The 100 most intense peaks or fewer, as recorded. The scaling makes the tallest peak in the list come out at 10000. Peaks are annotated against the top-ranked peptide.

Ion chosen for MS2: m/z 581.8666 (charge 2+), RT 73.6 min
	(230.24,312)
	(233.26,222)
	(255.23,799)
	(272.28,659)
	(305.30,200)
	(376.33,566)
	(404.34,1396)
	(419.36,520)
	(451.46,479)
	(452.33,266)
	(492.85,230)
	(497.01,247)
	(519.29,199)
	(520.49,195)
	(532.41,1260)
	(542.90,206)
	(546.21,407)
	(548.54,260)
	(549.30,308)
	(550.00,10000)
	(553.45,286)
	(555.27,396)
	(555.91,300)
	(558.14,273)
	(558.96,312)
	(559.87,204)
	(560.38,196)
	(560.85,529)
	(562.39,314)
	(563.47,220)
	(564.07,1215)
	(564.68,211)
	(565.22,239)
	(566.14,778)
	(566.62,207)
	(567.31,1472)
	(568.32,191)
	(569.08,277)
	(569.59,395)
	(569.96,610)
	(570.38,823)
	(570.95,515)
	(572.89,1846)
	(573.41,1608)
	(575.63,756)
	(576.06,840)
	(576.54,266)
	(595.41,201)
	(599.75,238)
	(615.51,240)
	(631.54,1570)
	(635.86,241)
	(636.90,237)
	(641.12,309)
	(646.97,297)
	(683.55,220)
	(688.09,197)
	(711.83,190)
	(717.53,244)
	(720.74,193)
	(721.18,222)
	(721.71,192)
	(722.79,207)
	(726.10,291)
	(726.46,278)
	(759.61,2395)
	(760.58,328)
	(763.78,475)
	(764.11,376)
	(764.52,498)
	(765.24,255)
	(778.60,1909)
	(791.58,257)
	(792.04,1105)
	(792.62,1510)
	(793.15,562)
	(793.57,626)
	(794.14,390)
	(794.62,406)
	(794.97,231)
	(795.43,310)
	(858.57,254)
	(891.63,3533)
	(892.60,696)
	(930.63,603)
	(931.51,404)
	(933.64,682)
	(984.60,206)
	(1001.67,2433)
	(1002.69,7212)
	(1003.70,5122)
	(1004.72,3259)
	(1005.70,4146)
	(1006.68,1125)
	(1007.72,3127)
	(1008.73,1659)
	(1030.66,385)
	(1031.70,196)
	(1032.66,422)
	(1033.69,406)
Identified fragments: y2-NH3 255.23; y2 272.28; a1 376.33; b1 404.34; b2 or y4 532.41; precursor-H2O++ 572.89; b3 or y5 631.54; y6 759.61; b4 778.60; b5 891.63; b5 M+1 892.60
Proposed sequence: [TMTpro]-VQVFLPR
Conf.: 90%
Close rivals: none found
Modified residues: a TMTpro tag on the N-terminus; Formula: C49[13C]7H92N12[15N]2O12; Calculated monoisotopic mass: 1161.7195 Da; Mass error: -0.7 ppm; Matched intensity: 19%; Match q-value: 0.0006; From protein: Serpin B8 (SERPINB8, P50452); Protein positions: 264-270; Organism: Homo sapiens

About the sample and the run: The sample under study is from Homo sapiens. Experimental condition: material: cultured cells; extract: OOPS interface (RNA-bound proteins); mixed conditions: mesothelioma patient-derived cell lines 7T, 8T, 13T and healthy primary control cells. Proteins were subjected to digestion with trypsin. Instrument: Orbitrap Fusion Lumos; fragmentation: CID. Fragment tolerance: 0.5 m/z.